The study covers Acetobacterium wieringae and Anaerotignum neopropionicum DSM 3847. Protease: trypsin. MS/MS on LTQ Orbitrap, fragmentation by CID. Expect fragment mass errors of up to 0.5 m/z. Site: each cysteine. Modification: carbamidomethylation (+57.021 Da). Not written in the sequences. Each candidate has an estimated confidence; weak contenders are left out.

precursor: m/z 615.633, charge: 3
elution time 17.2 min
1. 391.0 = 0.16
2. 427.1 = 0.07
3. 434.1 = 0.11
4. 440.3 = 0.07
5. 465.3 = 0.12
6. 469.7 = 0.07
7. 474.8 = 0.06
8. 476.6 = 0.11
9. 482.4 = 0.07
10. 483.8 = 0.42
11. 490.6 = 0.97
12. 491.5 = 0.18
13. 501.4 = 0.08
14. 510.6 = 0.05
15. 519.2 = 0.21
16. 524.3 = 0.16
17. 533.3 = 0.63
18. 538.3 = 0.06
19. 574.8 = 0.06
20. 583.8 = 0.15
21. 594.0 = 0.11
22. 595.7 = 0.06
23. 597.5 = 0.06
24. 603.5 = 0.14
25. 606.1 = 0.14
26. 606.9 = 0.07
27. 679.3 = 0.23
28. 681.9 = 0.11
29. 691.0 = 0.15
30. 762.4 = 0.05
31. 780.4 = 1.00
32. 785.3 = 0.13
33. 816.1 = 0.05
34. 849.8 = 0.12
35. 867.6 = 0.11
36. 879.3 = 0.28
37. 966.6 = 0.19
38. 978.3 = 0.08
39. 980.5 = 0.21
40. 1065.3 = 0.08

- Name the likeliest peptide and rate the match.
  ITHIPTGM(+15.99)VVTCQDEK
Posterior probability: 0.99
Close rivals: none in contention

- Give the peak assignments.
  [(391.0, "y3 or y6++"), (434.1, "b8++"), (440.3, "y7++"), (465.3, "b4"), (474.8, "b9-H2O++"), (483.8, "b9++"), (519.2, "y4"), (524.3, "b10-H2O++"), (533.3, "b10++"), (574.8, "b11-H2O++"), (583.8, "b11++"), (679.3, "y5"), (681.9, "y12-H2O++"), (691.0, "y12++"), (762.4, "y6-H2O"), (780.4, "y6"), (785.3, "b14++"), (816.1, "y14++"), (849.8, "b15++"), (867.6, "b8"), (879.3, "y7"), (966.6, "b9"), (978.3, "y8")]

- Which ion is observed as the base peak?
  The ion y6 gives the peak at m/z 780.4; it corresponds to the last 6 residues (TCQDEK), charge 1+.

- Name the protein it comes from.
  Peptide chain release factor 1 (prfA, A0A5D0WP10, Acetobacterium wieringae), residues 245 to 260.

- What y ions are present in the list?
  y4, y5, y6, y7, y8, y12 and y14.

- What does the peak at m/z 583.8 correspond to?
  Peak at m/z 583.8, assigned b11++: the first 11 residues (ITHIPTGMVVT), charge 2+.